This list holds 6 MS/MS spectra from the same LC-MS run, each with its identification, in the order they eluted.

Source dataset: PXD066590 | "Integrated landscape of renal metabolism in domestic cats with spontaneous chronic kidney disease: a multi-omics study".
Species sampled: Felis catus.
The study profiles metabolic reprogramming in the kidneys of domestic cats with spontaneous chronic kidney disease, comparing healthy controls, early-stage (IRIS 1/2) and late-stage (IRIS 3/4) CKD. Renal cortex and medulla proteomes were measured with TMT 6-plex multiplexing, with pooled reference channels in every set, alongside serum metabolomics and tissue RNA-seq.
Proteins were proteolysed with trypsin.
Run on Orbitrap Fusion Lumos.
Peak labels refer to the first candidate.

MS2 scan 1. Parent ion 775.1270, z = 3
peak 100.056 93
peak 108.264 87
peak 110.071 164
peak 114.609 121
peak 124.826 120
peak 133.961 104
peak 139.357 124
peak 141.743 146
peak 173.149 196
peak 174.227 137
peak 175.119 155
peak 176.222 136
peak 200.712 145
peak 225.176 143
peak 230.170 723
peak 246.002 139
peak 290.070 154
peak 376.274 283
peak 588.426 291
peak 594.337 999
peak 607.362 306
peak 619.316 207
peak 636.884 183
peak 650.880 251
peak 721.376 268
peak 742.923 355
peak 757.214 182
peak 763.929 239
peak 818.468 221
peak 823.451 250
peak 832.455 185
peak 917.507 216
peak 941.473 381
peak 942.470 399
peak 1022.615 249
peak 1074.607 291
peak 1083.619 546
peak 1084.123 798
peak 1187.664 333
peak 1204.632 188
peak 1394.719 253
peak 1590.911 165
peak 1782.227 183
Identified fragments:
imm. H 110.071
intact tag 230.170
y1 376.274
y3 588.426
b7++ 594.337
b8++ 650.880
b10++ 763.929
b11-H2O++ 823.451
b11++ 832.455
b13++ 917.507
y7 1022.615
b7 1187.664
Suggested sequence: (+229.16)-AEVEGK(+229.16)DLPEHAVLK(+229.16) with an M+1 precursor
Probability: 99%

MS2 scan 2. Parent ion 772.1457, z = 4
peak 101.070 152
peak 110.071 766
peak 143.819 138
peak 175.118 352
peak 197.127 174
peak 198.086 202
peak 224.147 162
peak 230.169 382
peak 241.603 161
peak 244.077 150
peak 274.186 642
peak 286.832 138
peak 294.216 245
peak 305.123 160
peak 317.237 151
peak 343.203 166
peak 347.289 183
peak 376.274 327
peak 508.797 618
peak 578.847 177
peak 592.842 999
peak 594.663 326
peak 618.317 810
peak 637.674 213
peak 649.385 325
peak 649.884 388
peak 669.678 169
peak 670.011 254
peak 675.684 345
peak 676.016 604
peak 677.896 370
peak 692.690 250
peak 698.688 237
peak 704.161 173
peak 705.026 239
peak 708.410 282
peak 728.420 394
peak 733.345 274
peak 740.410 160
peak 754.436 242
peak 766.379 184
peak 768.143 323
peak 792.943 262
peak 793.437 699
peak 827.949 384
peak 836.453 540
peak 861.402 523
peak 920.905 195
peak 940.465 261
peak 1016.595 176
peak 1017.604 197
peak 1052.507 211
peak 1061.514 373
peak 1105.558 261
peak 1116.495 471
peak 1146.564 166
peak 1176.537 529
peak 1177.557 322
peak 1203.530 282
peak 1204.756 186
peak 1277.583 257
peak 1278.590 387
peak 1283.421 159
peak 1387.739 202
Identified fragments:
imm. Q 101.070
imm. H 110.071
y1 175.118
intact tag 230.169
y2 274.186
b1++ 294.216
b4++ 508.797
b6++ 592.842
y6 618.317
b7++ 649.385
b7++ iso1 649.884
b14+++ 675.684
b14+++ iso1 676.016
b8++ 677.896
b9++ 728.420
y7 733.345
b10++ 792.943
b11-NH3++ 827.949
b11++ 836.453
y8 861.402
b4 1016.595
b4 iso1 1017.604
y10 1061.514
y11 1176.537
y12 1277.583
y12 iso1 1278.590
Suggested sequence: (+229.16)-K(+229.16)WENPALGTESHTDSLQN(+0.98)GSAEVR
Probability: 99%

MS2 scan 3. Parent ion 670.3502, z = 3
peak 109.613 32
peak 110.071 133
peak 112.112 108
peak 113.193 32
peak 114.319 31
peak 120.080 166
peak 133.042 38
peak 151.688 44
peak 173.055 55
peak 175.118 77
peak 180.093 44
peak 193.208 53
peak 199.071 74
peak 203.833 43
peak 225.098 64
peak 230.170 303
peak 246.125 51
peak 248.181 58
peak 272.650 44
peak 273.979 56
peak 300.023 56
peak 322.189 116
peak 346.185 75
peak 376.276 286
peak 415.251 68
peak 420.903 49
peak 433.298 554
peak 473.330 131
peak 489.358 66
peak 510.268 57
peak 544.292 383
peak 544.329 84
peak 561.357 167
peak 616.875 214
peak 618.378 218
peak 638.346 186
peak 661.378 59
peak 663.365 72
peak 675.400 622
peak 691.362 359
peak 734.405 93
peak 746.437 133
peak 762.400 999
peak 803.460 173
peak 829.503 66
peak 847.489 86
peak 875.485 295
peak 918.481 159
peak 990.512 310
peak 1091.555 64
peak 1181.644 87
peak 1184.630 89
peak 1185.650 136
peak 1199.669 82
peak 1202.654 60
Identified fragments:
imm. F 120.080
internal N(+0.98)G 173.055
intact tag 230.170
y1 376.276
b2 415.251
y2 433.298
y9++ 510.268
b3 544.292
y3-NH3 544.329
y3 561.357
y4 618.378
a4 663.365
y5 675.400
b4 691.362
a5 734.405
y6 746.437
b5 762.400
y7 803.460
a6 847.489
b6 875.485
y8 918.481
b7 990.512
b8 1091.555
Suggested sequence: (+229.16)-GQEFAIDTN(+0.98)GAGGQGK(+229.16)
Probability: 90%

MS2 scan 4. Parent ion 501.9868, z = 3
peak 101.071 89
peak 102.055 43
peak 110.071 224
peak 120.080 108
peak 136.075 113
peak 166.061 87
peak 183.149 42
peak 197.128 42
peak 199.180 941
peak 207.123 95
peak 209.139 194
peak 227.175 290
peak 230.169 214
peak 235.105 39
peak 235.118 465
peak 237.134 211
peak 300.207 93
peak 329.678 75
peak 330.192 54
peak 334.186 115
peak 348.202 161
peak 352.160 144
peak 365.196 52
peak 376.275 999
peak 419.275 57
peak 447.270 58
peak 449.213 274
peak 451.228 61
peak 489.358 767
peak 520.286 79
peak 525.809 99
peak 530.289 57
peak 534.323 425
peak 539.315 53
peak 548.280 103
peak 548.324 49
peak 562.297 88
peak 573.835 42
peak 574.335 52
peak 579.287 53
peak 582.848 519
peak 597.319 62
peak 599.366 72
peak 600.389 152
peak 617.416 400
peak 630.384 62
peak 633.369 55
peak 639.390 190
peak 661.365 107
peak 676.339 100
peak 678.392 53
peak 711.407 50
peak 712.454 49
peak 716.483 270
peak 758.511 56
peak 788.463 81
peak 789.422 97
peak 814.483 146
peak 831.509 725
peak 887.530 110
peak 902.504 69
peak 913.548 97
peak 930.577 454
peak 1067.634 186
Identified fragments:
imm. Q 101.071
imm. H 110.071
a2 199.180
internal PH-CO 207.123
internal HV-CO 209.139
b2 227.175
intact tag 230.169
internal PH 235.118
internal HV 237.134
internal PHV 334.186
internal LPH 348.202
internal HVD 352.160
y1 376.275
internal LPHV 447.270
internal PHVD 449.213
internal HVDV 451.228
y2 489.358
y7-NH3++ 525.809
y7++ 534.323
internal PHVDV 548.280
y8-NH3++ 574.335
y8++ 582.848
y3-NH3 600.389
y3 617.416
y9-H2O++ 630.384
y9++ 639.390
internal PHVDVQ 676.339
y4 716.483
b7 788.463
y5-NH3 814.483
y5 831.509
b8 887.530
y6-NH3 913.548
y6 930.577
y7 1067.634
Suggested sequence: LILPHVDVQLK(+229.16)
Probability: 99%

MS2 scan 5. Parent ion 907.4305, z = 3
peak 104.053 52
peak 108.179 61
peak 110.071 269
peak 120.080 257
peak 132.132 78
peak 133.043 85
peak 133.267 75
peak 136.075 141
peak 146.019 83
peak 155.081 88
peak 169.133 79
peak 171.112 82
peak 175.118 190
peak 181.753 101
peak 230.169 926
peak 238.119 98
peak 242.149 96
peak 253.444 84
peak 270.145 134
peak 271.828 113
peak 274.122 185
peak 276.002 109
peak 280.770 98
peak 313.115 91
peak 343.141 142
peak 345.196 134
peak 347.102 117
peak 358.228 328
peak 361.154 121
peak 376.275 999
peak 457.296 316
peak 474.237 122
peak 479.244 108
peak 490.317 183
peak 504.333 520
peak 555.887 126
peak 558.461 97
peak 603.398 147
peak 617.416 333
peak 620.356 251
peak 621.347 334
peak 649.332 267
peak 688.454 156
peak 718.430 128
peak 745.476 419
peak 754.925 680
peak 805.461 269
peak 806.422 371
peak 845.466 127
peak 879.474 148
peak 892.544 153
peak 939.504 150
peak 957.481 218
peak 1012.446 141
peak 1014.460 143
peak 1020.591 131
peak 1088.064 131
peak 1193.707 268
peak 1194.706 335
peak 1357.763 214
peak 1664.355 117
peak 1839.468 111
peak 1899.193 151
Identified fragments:
imm. F 120.080
imm. C(cam) 133.043
imm. Y 136.075
intact tag 230.169
internal GAL 242.149
b2 274.122
b3-H2O 343.141
internal C(+57.02)EG 347.102
b3 361.154
y1 376.275
b4 474.237
y2 504.333
y3 617.416
y4 688.454
y5 745.476
y6 892.544
Suggested sequence: LC(+57.02)SLLDSEDYNTC(+57.02)EGAFGALQK(+229.16)
Probability: 90%

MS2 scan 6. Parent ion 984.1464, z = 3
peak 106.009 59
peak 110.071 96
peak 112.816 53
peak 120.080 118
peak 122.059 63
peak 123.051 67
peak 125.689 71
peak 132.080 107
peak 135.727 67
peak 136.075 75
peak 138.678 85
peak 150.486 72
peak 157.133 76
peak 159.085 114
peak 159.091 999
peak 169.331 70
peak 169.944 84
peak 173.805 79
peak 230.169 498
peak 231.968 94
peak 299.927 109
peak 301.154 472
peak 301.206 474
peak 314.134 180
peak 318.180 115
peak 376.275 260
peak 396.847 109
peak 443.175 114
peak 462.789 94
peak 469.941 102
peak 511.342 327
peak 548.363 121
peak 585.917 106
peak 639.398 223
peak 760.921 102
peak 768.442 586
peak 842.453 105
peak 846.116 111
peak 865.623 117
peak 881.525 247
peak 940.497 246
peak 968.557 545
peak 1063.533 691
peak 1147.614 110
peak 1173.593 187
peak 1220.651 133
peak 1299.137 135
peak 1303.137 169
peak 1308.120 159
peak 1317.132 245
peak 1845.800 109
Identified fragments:
imm. F 120.080
imm. W 159.091
intact tag 230.169
b1 301.206
internal PTD 314.134
y2 318.180
internal PTDE 443.175
b3 511.342
b4 639.398
b5 768.442
b6 881.525
b15++ 940.497
b7 968.557
b17++ 1063.533
b22-H2O++ 1308.120
b22++ 1317.132
Suggested sequence: (+229.16)-APLQELSPTDEEALRMDFTSN(+0.98)GWL
Probability: 90%